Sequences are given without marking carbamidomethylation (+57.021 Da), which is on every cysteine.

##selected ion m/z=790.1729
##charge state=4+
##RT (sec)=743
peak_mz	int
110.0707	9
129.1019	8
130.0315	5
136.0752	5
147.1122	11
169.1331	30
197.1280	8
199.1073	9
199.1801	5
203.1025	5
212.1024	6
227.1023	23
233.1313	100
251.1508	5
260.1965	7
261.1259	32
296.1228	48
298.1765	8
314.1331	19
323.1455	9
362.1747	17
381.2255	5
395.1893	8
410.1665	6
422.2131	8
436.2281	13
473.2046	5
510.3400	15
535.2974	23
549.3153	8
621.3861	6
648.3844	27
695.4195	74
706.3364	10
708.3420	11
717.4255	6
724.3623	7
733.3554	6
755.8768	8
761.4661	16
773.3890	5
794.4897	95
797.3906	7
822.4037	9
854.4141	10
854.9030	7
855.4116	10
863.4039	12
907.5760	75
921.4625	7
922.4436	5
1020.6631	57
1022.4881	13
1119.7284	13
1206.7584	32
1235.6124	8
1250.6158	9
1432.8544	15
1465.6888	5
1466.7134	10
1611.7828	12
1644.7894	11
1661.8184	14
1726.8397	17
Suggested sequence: M[+15.9949]ITEGGVSINHQQVTNPESVLIVGQHILK
Est. probability: 99%
Chemical formula: C137H229N39O44S | Calculated mass: 3156.6601 Da | Error: +0.7 ppm | Intensity explained: 73% | Backbone bonds with an ion: 15 of 28 | Order taken from the database: M1-I2, E4-Q13, P17-E18, G24-Q25, H26-I27
Ion assignments:
233.1313  a2
794.4897  y7
907.5760  y8
695.4195  y6
1020.6631  y9
296.1228  int PES-18
261.1259  b2
1206.7584  y11
227.1023  int PE
314.1331  int PES
362.1747  b3
510.3400  y4
1432.8544  y13
1661.8184  b16-64
436.2281  int GQHI
1119.7284  y10
1611.7828  b15
147.1122  y1
855.4116  b16-17^2 isotope
854.4141  b16-18^2
706.3364  b13^2
199.1073  int PE-28
323.1455  int GQH
110.0707  H immonium
197.1280  b2-64
298.1765  b3-64
755.8768  b14^2
129.1019  y1-18
422.2131  int VGQH
854.9030  b16-17^2
260.1965  y2
797.3906  b15-18^2
212.1024  int NP
251.1508  int HI
473.2046  b4-18

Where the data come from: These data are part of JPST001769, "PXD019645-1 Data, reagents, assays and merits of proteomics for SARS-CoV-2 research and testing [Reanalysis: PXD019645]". Protease: trypsin. Acquisition instrument: Orbitrap Fusion Lumos.